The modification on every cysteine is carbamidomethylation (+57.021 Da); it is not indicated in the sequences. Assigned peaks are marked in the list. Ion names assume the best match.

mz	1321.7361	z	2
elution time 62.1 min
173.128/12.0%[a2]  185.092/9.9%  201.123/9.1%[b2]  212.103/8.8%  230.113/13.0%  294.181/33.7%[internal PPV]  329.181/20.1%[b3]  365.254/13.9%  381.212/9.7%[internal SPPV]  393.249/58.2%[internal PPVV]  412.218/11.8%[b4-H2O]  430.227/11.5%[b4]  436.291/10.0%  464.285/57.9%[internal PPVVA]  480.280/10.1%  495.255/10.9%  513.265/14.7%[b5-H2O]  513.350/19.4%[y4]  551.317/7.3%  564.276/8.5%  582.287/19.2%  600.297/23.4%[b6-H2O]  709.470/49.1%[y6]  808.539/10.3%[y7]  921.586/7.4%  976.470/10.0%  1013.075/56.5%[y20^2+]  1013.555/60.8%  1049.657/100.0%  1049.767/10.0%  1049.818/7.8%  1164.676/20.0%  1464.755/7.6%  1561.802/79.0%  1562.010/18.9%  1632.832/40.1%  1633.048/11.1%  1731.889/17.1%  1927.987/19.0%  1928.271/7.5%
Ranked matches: {"SLQTTSPPVVAPGNEN(deam)GLAVPVPLRK": "60%", "SLQTTSPPVVAPGN(deam)ENGLAVPVPLRK": "25%"}
Source protein: Serine/threonine-protein kinase 10 (STK10, O94804) | Taxon: Homo sapiens

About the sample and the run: The material is from Homo sapiens. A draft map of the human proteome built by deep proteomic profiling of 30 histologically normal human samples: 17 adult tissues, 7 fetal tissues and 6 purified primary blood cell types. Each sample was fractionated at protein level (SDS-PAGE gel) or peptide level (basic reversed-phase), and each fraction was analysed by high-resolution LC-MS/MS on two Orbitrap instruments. Sample details: clinical group: histologically normal; time: adult; material: CD8+ T cells; extract: basic reversed-phase peptide fractionation; method: basic reversed-phase fractionation, LTQ Orbitrap Elite; fraction: 17. Proteins were subjected to digestion with trypsin. Peptides were fragmented with HCD.